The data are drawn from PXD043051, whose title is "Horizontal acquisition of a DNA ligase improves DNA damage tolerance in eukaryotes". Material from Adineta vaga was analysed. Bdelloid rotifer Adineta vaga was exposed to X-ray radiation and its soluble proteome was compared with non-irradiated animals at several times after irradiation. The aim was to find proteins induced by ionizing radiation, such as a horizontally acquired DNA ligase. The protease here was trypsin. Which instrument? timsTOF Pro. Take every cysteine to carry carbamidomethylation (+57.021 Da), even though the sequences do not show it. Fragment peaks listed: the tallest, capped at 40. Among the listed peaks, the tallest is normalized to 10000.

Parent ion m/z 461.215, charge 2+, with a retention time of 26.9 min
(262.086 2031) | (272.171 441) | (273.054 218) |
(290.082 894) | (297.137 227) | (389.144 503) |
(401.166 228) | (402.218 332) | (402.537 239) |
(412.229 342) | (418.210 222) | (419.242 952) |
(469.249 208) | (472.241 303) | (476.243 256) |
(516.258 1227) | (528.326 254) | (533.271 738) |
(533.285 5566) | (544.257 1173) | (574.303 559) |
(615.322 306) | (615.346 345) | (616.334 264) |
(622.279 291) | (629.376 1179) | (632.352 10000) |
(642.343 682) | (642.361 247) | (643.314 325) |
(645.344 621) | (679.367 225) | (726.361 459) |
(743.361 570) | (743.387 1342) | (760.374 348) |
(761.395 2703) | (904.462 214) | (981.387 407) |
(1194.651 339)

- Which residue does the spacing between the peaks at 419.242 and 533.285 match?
  With a residue mass of 114.043, asparagine (N) matches the gap of 114.043.

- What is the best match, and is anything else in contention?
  {"CEVNFPR": "confident, 99%"}

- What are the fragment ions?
  y5 (632.352); y4 (533.285); y6 (761.395); a2 (262.086); y6-H2O (743.387); y4-NH3 (516.258); y3 (419.242); b2 (290.082); b3 (389.144); y2 (272.171); y3-NH3 (402.218); y5-NH3 (615.322)

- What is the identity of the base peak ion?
  Ion: y5. m/z: 632.352. Corresponds to the last 5 residues (VNFPR), charge 1+.

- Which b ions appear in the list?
  b2 and b3.

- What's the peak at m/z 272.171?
  The peak at m/z 272.171 is y2: the last 2 residues (PR), charge 1+.